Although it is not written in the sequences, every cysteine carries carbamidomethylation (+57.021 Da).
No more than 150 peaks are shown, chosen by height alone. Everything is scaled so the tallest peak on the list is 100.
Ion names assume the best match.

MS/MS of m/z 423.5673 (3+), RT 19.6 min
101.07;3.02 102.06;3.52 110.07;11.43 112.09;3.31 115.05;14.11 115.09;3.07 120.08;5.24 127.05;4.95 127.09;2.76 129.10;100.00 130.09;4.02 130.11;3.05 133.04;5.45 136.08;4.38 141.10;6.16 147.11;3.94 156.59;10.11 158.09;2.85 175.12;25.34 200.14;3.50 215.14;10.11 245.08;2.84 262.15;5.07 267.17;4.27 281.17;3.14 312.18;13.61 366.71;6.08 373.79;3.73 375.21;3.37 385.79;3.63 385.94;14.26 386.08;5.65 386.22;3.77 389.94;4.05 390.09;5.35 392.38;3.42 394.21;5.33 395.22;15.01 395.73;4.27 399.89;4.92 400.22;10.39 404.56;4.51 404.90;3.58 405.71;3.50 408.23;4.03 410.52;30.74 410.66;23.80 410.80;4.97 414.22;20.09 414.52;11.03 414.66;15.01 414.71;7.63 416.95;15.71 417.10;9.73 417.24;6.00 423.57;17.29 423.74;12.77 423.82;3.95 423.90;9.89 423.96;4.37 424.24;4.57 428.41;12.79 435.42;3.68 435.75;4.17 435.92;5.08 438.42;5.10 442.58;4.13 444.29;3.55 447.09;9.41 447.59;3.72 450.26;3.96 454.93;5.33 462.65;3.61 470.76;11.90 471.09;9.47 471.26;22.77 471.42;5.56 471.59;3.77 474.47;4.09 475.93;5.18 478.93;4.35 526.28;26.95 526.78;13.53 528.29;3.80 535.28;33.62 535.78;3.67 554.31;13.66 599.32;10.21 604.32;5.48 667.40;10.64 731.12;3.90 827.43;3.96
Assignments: 175.12 y1; 312.18 y2; 156.59 y2++; 554.31 y3; 667.40 y4; 827.43 y5; 414.22 y5++; 470.76 y6++; 535.28 y7++; 599.32 y8++; 399.89 y8+++; 200.14 b2; 158.09 y1-NH3; 405.71 y5-NH3++; 526.28 y7-H2O++; 423.57 p+++; 102.06 imm. E; 110.07 imm. H; 112.09 imm. R-NH3; 133.04 imm. C(cam); 423.90 p+++ isotope; 424.24 p+++ 2nd isotope; 526.78 y7-H2O++ isotope; 535.78 y7++ isotope
Top hit: AKELCLK[+114.0429]HR (0.99)
Formula: C53H93N19O15S
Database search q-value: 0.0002
Protein match: WASP homolog-associated protein with actin, membranes and microtubules (Whamm, Q571B6)
Location: 346-354
Species: Mus musculus
Neutral mass: 1267.680 Da

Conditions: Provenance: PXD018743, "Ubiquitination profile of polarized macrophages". Sample: Mus musculus. Conditions of this sample: material: macrophages; treatment: lipopolysaccharide; extract: K-ε-GG ubiquitin remnant peptide enrichment. Proteins were subjected to digestion with trypsin. The mass spectrometer used was Q Exactive, with HCD as the fragmentation method.